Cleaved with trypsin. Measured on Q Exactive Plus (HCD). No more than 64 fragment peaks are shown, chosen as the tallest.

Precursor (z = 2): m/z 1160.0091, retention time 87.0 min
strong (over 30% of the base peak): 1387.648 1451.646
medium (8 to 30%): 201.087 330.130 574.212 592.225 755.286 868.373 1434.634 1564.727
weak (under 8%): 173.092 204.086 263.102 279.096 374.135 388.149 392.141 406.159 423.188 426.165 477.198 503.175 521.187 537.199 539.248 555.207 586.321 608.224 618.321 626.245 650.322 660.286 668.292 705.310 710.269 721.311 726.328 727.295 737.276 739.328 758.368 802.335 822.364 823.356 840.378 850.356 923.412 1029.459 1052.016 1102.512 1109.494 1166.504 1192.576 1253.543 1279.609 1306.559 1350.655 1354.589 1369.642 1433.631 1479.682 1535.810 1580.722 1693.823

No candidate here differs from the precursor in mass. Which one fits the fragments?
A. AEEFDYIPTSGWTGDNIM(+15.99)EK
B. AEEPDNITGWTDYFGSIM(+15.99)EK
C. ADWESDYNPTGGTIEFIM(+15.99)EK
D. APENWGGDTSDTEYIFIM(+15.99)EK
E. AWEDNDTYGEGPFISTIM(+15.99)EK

A: AEEFDYIPTSGWTGDNIM(+15.99)EK. b and y ions that find a matching peak: 17 for A, 3 for B, 1 for C, 1 for D and 1 for E.

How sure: confident, 99%
Ion assignments:
a2: 173.092
b2: 201.087
internal FD: 263.102
internal DY: 279.096
b3: 330.130
y3-NH3: 406.159
y3: 423.188
internal FDY: 426.165
b4: 477.198
internal EEFD: 521.187
internal FDYI: 539.248
internal EFDY: 555.207
b5-H2O: 574.212
y5-CH4SO: 586.321
b5: 592.225
y5: 650.322
y13^2: 726.328
a6: 727.295
b6-H2O: 737.276
b6: 755.286
y7-CH4SO: 758.368
y7: 822.364
a7: 840.378
b7-H2O: 850.356
b7: 868.373
y8: 923.412
y10-CH4SO: 1102.512
y9: 1109.494
y10: 1166.504
y11: 1253.543
y12: 1354.589
y13-CH4SO: 1387.648
y13-H2O: 1433.631
y13-NH3: 1434.634
y13: 1451.646
y14: 1564.727